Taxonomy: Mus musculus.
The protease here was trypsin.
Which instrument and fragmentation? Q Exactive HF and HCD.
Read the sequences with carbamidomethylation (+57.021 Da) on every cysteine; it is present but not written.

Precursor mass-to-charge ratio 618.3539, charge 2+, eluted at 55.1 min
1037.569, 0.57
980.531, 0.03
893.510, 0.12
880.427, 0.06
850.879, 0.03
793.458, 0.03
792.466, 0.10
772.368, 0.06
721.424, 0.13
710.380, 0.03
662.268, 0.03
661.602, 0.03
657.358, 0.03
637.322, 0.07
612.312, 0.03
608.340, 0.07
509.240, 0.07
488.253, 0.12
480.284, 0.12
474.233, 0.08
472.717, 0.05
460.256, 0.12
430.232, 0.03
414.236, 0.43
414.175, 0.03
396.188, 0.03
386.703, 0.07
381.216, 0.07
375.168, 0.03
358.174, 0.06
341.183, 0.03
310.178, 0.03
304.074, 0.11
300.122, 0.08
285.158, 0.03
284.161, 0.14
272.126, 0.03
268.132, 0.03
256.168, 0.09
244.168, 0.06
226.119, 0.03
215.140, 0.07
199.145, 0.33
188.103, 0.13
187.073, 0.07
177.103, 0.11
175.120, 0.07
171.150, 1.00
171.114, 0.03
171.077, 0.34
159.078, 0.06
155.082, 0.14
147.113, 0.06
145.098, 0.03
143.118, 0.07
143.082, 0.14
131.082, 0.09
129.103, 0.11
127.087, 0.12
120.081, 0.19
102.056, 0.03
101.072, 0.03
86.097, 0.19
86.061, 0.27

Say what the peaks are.
86.097 = imm L/I, 101.072 = imm Q, 129.103 = y1-H2O, 143.118 = int VA-CO, 147.113 = y1, 171.114 = int VA, 171.150 = a2, 199.145 = b2, 256.168 = b3, 310.178 = y2, 381.216 = y3, 414.236 = int TALQ, 480.284 = y4, 608.340 = y5, 721.424 = y6, 792.466 = y7, 893.510 = y8, 1037.569 = y10

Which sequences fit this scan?
VVGSTALQVAYK 99%

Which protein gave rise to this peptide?
Collagen alpha-1(IX) chain (Col9a1, Q05722), residues 77 to 88.